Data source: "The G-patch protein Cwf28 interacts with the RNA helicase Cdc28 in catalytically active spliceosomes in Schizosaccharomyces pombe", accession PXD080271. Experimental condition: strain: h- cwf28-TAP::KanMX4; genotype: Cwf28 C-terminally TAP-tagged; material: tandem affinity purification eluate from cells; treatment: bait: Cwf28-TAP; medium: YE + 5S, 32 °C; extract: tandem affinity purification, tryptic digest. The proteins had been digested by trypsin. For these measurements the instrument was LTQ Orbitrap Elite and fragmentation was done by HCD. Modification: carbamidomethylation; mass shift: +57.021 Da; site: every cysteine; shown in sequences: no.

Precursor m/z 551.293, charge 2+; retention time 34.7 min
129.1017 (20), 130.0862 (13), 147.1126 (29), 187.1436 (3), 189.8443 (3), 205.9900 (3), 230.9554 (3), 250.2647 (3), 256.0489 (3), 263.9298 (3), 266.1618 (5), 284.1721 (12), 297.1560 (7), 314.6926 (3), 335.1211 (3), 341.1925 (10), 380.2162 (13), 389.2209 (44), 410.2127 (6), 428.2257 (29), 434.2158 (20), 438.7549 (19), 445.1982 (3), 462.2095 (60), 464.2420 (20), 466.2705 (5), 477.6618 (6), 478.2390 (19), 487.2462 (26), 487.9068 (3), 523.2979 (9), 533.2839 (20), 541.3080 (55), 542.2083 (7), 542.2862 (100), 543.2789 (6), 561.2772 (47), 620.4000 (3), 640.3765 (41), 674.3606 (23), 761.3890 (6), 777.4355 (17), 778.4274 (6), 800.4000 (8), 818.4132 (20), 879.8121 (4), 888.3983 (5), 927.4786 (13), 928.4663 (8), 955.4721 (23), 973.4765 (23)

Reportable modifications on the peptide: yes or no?
Yes, the following: cyclisation to pyroglutamate on the N-terminus.

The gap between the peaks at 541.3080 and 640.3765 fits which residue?
The distance between the peaks is 99.0685, which fits the residue mass of valine (V), 99.0684.

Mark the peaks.
* 129.10 = y1-H2O
* 130.09 = y1-NH3
* 147.11 = y1
* 266.16 = y2-H2O
* 284.17 = y2
* 297.16 = a3
* 341.19 = y3
* 380.22 = y7-H2O^2+
* 389.22 = y7^2+
* 410.21 = y4-H2O
* 428.23 = y4
* 434.22 = a4
* 438.75 = y8^2+
* 462.21 = b4
* 478.24 = b9^2+
* 523.30 = y5-H2O
* 533.28 = a5
* 541.31 = y5
* 542.29 = p-H2O^2+
* 561.28 = b5
* 640.38 = y6
* 674.36 = b6
* 761.39 = b7
* 777.44 = y7
* 800.40 = b8-H2O
* 818.41 = b8
* 927.48 = a9
* 955.47 = b9

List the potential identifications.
{"[Gln->pyro-Glu]-QNVHVLSGHK": "99%"}

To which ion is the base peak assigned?
Identity of m/z 542.2862: p-H2O^2+ - the whole peptide after loss of water.

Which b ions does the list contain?
b4, b5, b6, b7, b8 and b9.

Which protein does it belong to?
Pre-mRNA-splicing factor prp5 (prp5, O13615), residues 280 to 289.

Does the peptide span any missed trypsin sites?
None present.